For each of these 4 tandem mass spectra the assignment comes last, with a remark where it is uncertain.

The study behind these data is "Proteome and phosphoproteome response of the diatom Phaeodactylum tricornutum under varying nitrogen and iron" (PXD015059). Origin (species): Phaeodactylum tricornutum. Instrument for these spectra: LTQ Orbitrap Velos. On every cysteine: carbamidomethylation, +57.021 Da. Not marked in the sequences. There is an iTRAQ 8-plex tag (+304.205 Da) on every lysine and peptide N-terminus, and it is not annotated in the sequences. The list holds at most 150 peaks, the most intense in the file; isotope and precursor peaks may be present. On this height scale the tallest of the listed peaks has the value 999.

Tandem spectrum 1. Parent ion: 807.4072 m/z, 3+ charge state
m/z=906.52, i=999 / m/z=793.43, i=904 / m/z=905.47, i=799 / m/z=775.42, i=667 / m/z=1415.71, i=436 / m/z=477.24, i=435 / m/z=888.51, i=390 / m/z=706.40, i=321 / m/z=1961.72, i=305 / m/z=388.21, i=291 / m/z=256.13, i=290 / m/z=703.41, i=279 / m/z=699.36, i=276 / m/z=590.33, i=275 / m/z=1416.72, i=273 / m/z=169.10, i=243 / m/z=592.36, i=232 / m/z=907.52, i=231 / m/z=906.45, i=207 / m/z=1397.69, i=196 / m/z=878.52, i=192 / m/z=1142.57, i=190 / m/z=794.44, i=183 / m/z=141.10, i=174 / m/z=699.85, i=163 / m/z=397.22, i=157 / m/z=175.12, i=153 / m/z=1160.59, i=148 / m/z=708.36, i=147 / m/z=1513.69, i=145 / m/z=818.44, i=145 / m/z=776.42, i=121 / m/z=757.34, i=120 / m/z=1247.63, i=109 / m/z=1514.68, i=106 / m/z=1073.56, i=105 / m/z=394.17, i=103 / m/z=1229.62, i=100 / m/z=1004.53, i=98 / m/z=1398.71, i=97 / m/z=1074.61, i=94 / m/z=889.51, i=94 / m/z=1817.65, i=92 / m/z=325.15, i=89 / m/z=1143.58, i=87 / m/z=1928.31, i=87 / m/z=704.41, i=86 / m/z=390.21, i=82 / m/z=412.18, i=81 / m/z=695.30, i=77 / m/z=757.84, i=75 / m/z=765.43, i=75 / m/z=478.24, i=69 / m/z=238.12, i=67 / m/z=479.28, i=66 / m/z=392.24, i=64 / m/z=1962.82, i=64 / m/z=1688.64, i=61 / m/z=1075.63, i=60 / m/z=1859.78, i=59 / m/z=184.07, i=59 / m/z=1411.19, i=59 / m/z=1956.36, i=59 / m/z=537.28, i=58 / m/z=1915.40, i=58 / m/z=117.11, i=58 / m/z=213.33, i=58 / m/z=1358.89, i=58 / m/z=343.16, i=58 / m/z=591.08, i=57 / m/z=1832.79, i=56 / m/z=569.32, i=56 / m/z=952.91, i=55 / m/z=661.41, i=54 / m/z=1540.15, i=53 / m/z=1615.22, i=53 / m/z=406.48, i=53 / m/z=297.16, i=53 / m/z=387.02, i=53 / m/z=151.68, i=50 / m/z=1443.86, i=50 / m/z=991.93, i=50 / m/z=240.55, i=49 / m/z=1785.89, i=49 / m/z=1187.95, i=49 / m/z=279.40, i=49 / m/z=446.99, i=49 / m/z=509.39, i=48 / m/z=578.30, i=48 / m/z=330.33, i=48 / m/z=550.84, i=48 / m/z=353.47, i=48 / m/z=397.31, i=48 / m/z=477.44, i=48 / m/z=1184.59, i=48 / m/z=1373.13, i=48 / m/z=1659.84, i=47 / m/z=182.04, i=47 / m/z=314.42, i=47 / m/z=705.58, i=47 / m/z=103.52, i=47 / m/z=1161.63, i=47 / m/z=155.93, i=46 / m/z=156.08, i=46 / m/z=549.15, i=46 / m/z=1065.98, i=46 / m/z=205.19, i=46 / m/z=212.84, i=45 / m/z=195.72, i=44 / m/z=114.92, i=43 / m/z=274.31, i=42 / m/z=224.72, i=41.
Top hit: not identified

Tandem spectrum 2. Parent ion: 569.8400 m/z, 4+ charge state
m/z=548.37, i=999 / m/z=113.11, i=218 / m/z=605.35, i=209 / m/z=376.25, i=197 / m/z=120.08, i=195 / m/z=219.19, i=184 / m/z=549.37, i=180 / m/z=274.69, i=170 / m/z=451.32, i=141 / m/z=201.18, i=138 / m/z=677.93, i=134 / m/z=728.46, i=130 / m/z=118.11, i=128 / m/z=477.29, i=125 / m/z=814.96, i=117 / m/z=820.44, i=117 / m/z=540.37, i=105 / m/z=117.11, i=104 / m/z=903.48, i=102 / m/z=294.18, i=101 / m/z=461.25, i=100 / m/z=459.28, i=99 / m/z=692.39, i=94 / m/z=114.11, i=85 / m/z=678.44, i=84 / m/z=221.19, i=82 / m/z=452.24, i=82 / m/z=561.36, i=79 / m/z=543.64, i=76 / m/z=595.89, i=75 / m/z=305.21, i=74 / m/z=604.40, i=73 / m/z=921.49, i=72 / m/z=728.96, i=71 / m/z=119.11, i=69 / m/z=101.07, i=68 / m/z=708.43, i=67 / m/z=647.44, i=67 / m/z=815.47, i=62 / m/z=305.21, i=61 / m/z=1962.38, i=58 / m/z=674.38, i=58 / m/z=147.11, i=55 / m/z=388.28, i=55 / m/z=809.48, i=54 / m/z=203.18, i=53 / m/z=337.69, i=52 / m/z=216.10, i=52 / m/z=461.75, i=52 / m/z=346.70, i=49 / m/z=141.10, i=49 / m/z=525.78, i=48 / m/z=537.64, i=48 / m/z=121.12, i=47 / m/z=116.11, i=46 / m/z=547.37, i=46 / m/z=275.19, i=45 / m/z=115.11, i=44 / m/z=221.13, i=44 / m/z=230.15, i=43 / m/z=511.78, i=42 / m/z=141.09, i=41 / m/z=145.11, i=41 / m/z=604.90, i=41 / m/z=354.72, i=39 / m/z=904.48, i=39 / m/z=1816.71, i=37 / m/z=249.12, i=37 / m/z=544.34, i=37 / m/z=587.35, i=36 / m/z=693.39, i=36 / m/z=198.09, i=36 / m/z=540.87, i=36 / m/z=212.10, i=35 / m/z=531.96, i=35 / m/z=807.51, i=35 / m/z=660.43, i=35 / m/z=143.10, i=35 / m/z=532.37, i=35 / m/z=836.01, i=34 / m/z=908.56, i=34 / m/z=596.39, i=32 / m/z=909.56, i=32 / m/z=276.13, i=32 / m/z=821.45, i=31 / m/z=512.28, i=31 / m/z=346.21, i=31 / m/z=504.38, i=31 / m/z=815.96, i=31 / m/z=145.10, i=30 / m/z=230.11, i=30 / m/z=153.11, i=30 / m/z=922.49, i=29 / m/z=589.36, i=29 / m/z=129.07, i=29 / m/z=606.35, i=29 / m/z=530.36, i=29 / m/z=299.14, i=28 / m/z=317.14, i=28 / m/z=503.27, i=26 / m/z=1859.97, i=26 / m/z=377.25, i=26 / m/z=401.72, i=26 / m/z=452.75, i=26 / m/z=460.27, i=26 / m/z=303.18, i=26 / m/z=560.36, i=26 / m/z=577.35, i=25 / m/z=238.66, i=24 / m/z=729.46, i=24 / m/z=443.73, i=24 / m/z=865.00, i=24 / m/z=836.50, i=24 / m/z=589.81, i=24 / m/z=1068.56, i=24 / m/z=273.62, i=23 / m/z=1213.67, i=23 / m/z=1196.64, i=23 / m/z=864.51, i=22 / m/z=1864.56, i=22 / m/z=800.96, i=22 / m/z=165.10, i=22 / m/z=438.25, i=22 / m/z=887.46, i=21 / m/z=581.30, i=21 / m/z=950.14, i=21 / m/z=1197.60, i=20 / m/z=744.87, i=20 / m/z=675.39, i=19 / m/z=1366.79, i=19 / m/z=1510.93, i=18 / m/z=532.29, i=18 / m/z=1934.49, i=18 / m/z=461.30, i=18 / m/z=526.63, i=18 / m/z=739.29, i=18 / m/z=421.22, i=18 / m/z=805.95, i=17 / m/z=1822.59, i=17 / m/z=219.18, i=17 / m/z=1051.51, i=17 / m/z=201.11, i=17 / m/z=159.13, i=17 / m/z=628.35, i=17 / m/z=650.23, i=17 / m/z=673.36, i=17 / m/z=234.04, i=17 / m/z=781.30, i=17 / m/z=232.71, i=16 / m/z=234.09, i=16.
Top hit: ATQSQTFQKVPK with an M+1 precursor (prob. 0.99)
Molecular formula: C81[13C]21H171N26[15N]3O28
Ion assignments:
101.07 imm Q
113.11 reporter
114.11 reporter
115.11 reporter
116.11 reporter
117.11 reporter
118.11 reporter
119.11 reporter
121.12 reporter
198.09 internal QS-H2O
212.10 internal TQ-H2O
216.10 internal QS
221.13 internal TF-CO
230.11 internal TQ
249.12 internal TF
274.69 y2^2
275.19 y2^2 M+1
276.13 internal FQ
299.14 internal TQS-H2O
305.21 cleaved tag
317.14 internal TQS
376.25 b1
377.25 b1 M+1
451.32 y1
459.28 b2-H2O
477.29 b2
504.38 internal KV-CO
530.36 y2-H2O
532.37 internal KV
540.37 y4^2
540.87 y4^2 M+1
548.37 y2
549.37 y2 M+1
561.36 internal QK
577.35 a3
587.35 b3-H2O
595.89 y5-NH3^2
596.39 y5-NH3^2 M+1
604.40 y5^2
604.90 y5^2 M+1
605.35 b3
606.35 b3 M+1
647.44 y3
660.43 internal QKV
674.38 b4-H2O
675.39 b4-H2O M+1
677.93 y6^2
678.44 y6^2 M+1
692.39 b4
693.39 b4 M+1
708.43 internal FQK
728.46 y7^2
728.96 y7^2 M+1
729.46 y7^2 M+2
805.95 b9-H2O^2
807.51 internal FQKV
809.48 internal TFQK
814.96 b9^2
815.47 b9^2 M+1
815.96 b9^2 M+2
820.44 b5
821.45 b5 M+1
836.01 y9^2
836.50 y9^2 M+1
903.48 b6-H2O
904.48 b6-H2O M+1
921.49 b6
922.49 b6 M+1
1068.56 b7

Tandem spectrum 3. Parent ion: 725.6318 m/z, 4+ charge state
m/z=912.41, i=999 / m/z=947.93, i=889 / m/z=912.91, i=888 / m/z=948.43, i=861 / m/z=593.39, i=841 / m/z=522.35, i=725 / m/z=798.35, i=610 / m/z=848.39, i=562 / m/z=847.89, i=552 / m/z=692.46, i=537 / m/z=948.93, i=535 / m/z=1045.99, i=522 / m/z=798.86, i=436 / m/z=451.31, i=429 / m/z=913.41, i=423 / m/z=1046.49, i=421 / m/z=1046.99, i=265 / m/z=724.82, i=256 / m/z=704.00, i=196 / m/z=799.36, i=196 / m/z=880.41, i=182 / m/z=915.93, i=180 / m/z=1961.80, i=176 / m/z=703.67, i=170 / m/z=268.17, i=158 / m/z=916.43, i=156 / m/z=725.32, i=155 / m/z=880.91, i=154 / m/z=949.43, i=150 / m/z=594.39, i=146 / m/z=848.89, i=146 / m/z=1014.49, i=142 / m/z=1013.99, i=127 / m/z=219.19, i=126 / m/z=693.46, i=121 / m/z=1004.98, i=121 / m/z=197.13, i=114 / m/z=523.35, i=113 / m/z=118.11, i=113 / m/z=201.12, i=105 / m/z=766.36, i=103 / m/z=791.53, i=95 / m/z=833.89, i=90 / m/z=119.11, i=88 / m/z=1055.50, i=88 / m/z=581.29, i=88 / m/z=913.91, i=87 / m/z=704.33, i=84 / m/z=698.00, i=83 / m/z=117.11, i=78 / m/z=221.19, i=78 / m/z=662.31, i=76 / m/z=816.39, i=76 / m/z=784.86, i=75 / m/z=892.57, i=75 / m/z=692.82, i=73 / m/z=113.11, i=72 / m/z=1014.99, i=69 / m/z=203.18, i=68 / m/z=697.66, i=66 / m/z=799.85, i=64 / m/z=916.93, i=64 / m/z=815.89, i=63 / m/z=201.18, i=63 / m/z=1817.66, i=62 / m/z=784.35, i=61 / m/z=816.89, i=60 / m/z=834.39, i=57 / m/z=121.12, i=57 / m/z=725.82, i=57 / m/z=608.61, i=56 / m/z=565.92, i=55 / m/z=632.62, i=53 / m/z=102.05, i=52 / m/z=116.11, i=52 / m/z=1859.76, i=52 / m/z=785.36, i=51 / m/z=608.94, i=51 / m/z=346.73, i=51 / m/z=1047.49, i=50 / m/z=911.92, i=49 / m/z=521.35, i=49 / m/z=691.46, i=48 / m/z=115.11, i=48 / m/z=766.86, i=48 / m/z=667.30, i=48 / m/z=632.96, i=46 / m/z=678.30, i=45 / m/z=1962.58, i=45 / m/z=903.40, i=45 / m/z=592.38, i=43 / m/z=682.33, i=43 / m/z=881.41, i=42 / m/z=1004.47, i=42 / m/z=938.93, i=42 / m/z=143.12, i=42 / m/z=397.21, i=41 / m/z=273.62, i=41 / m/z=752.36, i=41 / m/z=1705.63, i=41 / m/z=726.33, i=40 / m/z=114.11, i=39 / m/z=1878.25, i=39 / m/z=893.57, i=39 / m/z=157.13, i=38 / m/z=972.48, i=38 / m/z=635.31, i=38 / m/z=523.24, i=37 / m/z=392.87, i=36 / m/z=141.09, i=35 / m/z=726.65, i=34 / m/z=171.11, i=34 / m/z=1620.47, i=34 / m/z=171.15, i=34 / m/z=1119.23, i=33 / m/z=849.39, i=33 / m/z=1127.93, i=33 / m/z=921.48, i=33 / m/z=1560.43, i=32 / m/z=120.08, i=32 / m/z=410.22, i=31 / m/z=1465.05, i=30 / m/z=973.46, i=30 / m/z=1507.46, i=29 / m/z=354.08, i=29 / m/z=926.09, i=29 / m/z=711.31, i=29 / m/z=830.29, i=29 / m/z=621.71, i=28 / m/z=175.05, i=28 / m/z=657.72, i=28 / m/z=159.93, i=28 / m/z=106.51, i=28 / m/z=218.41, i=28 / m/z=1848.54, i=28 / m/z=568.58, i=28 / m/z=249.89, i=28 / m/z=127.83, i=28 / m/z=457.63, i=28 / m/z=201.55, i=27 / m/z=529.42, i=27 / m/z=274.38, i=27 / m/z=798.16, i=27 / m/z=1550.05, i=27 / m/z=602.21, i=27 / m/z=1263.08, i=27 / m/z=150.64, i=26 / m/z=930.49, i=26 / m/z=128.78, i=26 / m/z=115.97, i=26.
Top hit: EM(+15.99)PEIM(+15.99)HEDFVEAITVVAAK (prob. 0.85) / EM(+15.99)P(+15.99)EIMHEDFVEAITVVAAK (prob. 0.10)
Molecular formula: C114[13C]14H207N29[15N]2O40S2
Ion assignments under the best match:
102.05 imm E
113.11 reporter
114.11 reporter
115.11 reporter
116.11 reporter
117.11 reporter
118.11 reporter
119.11 reporter
121.12 reporter
143.12 internal VA-CO
171.11 internal VA
201.12 internal TV
346.73 y4^2
451.31 y1
522.35 y2
523.35 y2 M+1
581.29 b2
593.39 y3
594.39 y3 M+1
667.30 b8^2
692.46 y4
693.46 y4 M+1
791.53 y5
798.35 b10^2
798.86 b10^2 M+1
799.36 b10^2 M+2
799.85 b10^2 M+3
847.89 b11^2
848.39 b11^2 M+1
848.89 b11^2 M+2
849.39 b11^2 M+3
892.57 y6
893.57 y6 M+1
903.40 b12-H2O^2
912.41 b12^2
912.91 b12^2 M+1
913.41 b12^2 M+2
913.91 b12^2 M+3
938.93 b13-H2O^2
947.93 b13^2
948.43 b13^2 M+1
948.93 b13^2 M+2
949.43 b13^2 M+3
1004.47 b14^2
1045.99 b15-H2O^2
1046.49 b15-H2O^2 M+1
1046.99 b15-H2O^2 M+2
1047.49 b15-H2O^2 M+3

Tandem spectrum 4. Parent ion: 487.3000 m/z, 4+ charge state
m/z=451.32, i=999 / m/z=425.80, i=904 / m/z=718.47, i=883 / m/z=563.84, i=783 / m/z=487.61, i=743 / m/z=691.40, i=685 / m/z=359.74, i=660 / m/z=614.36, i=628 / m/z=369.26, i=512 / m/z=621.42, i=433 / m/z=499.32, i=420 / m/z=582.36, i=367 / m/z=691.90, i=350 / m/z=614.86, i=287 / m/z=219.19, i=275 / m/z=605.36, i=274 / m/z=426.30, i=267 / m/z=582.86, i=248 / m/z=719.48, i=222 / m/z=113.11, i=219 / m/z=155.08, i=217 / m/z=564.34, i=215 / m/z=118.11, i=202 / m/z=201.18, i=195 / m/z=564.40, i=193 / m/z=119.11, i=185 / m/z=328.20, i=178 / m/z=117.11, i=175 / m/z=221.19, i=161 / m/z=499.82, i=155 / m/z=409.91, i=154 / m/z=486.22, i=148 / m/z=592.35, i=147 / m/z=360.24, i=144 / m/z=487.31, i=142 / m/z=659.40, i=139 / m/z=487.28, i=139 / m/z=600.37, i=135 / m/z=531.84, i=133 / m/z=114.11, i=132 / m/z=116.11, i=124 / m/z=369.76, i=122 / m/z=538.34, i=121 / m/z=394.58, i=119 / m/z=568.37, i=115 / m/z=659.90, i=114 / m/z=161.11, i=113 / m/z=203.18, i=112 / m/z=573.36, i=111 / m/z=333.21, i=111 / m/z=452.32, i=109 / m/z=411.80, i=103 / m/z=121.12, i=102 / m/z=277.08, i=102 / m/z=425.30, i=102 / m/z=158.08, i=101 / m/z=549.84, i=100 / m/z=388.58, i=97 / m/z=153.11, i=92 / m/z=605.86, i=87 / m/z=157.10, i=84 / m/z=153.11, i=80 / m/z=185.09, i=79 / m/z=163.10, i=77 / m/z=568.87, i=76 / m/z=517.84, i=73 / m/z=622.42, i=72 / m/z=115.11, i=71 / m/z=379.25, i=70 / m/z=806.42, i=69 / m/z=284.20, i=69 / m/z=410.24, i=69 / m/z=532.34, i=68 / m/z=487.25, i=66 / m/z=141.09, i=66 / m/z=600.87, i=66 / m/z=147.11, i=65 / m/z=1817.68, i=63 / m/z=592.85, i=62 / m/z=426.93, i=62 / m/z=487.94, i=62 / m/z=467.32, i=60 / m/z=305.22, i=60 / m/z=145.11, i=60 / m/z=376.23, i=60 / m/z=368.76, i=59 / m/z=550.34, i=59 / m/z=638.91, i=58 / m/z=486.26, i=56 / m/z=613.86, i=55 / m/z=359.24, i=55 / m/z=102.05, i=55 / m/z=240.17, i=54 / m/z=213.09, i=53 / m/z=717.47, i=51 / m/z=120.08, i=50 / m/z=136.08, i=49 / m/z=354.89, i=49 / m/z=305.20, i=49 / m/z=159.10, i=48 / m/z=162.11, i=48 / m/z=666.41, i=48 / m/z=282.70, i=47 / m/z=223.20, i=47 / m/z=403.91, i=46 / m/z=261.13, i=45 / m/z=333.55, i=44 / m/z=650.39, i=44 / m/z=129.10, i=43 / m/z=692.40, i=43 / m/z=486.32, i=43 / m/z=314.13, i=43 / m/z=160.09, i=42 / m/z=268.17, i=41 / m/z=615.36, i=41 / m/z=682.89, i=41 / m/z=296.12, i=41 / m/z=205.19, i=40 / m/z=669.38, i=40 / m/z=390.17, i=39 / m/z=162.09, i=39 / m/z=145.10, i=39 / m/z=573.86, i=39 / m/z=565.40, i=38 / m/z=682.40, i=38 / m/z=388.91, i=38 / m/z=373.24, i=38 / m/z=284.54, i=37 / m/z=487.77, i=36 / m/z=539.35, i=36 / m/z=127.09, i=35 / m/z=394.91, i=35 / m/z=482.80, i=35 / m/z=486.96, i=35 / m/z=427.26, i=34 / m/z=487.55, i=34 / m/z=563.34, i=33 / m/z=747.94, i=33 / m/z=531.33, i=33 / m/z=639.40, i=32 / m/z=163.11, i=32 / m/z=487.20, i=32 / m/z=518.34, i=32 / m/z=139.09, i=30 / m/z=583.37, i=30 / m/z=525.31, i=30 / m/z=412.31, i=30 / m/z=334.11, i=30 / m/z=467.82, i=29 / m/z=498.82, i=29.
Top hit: KLM(+15.99)ETPGLK with an M+1 precursor (prob. 0.99)
Molecular formula: C66[13C]21H153N20[15N]3O23S
Ion assignments:
102.05 imm E
113.11 reporter
114.11 reporter
115.11 reporter
116.11 reporter
117.11 reporter
118.11 reporter
119.11 reporter
121.12 reporter
127.09 internal PG-CO
155.08 internal PG
261.13 internal LM(+15.99)
268.17 internal PGL
277.08 internal M(+15.99)E
282.70 y2^2
305.22 cleaved tag
359.74 y4^2
360.24 y4^2 M+1
369.26 b1^2
369.76 b1^2 M+1
390.17 internal LM(+15.99)E
425.80 b2^2
426.30 b2^2 M+1
451.32 y1
452.32 y1 M+1
499.32 b3^2
499.82 b3^2 M+1
563.84 b4^2
564.34 b4^2 M+1
564.40 y2
565.40 y2 M+1
605.36 b5-H2O^2
605.86 b5-H2O^2 M+1
614.36 b5^2
614.86 b5^2 M+1
615.36 b5^2 M+2
621.42 y3
622.42 y3 M+1
682.40 b7-H2O^2
682.89 b7-H2O^2 M+1
691.40 b7^2
691.90 b7^2 M+1
692.40 b7^2 M+2
718.47 y4
719.48 y4 M+1
747.94 b8^2